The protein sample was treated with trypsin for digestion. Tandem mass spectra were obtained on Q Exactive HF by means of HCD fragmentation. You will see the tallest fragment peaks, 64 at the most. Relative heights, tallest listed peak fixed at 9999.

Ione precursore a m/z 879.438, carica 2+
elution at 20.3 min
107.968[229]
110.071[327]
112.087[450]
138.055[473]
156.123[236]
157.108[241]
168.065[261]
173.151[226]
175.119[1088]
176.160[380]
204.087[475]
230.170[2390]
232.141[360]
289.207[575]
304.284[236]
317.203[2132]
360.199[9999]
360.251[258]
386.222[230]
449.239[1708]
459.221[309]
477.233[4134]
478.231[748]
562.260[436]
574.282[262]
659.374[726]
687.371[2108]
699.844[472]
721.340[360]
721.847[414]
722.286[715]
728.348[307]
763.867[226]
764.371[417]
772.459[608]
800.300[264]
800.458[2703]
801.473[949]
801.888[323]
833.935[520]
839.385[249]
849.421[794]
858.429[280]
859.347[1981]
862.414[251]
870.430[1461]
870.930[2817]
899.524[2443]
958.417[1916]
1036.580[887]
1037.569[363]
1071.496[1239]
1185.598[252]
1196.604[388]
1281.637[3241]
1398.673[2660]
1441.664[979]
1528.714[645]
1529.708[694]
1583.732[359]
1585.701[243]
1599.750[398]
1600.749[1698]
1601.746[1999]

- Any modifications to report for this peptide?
  Yes, as follows: a TMT 6/10/11-plex tag on the N-terminus, carbamidomethylation on C2 and carbamidomethylation on C8.

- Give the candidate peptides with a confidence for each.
  (tmt)-SC(cam)PIIVHC(cam)SDGAGR
Confidence in the match: 99%
Competing matches: none

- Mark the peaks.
  imm H: 110.071
imm R-NH3: 112.087
y1-H2O: 157.108
y1: 175.119
cleaved tag: 230.170
y2: 232.141
a1: 289.207
b1: 317.203
y4: 360.199
a2: 449.239
b2-H2O: 459.221
b2: 477.233
y6: 562.260
b3: 574.282
a4: 659.374
b4: 687.371
b10^2: 699.844
y13^2: 721.340
y13^2 13C: 721.847
y7: 722.286
b11^2: 728.348
b12^2: 763.867
b12^2 13C: 764.371
a5: 772.459
b5: 800.458
y8: 859.347
p-H2O^2: 870.430
p-NH3^2: 870.930
b6: 899.524
y9: 958.417
b7: 1036.580
y10: 1071.496
b8: 1196.604
y12: 1281.637
b10: 1398.673
y13: 1441.664
b13: 1583.732